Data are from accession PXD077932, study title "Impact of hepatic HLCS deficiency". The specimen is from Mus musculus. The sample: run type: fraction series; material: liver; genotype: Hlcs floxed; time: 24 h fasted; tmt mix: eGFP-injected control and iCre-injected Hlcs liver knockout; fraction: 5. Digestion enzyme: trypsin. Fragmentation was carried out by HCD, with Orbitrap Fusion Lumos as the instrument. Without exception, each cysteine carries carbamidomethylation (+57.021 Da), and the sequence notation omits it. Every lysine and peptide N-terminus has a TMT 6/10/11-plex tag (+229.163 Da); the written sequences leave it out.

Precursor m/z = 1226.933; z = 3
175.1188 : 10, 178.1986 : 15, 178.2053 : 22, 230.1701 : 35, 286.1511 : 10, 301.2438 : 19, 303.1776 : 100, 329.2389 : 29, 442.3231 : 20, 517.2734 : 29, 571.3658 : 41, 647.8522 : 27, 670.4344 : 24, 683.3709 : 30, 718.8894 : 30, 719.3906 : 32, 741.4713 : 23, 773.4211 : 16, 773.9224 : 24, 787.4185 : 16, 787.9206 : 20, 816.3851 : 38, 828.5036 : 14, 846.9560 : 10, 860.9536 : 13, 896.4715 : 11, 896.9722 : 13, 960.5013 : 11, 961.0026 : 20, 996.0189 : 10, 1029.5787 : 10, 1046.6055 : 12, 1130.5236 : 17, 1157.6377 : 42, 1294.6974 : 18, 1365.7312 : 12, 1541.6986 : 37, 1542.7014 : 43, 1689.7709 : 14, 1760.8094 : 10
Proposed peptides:
1) VLEVASGSGQHAAHFAQAFPNAEWQPSDVDQR - 99%
Theoretical neutral mass: 3677.7814 Da
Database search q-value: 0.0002
Species: Mus musculus
Measured neutral mass: 3677.777 Da
Labelled peaks: 175.1188: y1, 230.1701: tag ion, 286.1511: y2-NH3, 301.2438: a1, 303.1776: y2, 329.2389: b1, 442.3231: b2, 517.2734: y4, 571.3658: b3, 647.8522: b11(2+), 670.4344: b4, 683.3709: b12(2+), 718.8894: b13(2+), 719.3906: b13(2+) 13C, 741.4713: b5, 787.4185: b14(2+), 787.9206: b14(2+) 13C, 816.3851: y7, 828.5036: b6, 860.9536: b15(2+), 896.4715: b16(2+), 896.9722: b16(2+) 13C, 960.5013: b17(2+), 961.0026: b17(2+) 13C, 996.0189: b18(2+), 1029.5787: b9, 1130.5236: y9, 1157.6377: b10, 1294.6974: b11, 1365.7312: b12, 1541.6986: y13, 1542.7014: y13 13C